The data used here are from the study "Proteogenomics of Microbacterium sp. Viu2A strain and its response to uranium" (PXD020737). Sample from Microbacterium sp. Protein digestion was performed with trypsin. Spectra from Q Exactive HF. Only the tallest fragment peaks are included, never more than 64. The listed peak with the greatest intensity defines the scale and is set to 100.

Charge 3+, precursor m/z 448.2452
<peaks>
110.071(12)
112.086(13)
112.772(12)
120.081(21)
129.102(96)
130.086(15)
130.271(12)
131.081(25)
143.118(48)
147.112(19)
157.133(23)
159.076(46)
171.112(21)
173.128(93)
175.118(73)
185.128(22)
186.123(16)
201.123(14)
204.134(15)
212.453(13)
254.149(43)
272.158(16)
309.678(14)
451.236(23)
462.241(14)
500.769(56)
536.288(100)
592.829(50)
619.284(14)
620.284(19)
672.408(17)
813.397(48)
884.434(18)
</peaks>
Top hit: ASLAVAPDRWTR, confident
Mass error: -1.2 ppm; Share of listed intensity explained: 73%; Neutral mass: 1341.714 Da
Peak assignments: 112.086 Imm-R-NH3, 131.081 a2, 143.118 int AV-CO, 157.133 int LA-CO, 159.076 b2, 171.112 int AV, 173.128 int SL-CO, 175.118 y1, 185.128 int LA, 201.123 int SL, 254.149 b3-H2O, 272.158 b3, 309.678 y4^2, 451.236 y7^2, 462.241 y3, 500.769 y8^2, 536.288 y9^2, 592.829 y10^2, 813.397 y6-NH3, 884.434 y7-NH3